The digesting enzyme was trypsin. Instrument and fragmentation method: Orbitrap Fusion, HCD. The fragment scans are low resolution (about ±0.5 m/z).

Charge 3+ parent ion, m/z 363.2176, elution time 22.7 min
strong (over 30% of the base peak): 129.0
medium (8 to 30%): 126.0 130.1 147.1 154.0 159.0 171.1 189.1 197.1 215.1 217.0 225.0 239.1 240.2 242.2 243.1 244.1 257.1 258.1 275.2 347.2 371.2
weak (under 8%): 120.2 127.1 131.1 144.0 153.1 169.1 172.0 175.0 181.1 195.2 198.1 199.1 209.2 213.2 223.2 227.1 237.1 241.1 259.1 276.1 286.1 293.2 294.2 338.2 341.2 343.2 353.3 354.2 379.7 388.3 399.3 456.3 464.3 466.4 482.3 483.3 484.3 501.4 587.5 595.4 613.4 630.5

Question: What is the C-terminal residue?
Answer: K = lysine.

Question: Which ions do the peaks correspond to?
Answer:
ion	m/z
y1 +K	147.1
y2 +Q	275.2
y3 +I	388.3
y4 +L	501.4
y5 +E	630.5
b2 +SE	217.0
y1-H2O	129.0
y2-H2O	257.1
y2-NH3	258.1
a2	189.1

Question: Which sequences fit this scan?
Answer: SELKELIQK (strong); KLLQEEVTK (very weak)

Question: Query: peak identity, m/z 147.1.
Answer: The ion at m/z 147.1 is y1, corresponding to the last residue (K), charge 1+.

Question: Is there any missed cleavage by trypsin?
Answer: After K4; 1 in total.

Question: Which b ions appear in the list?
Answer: b2.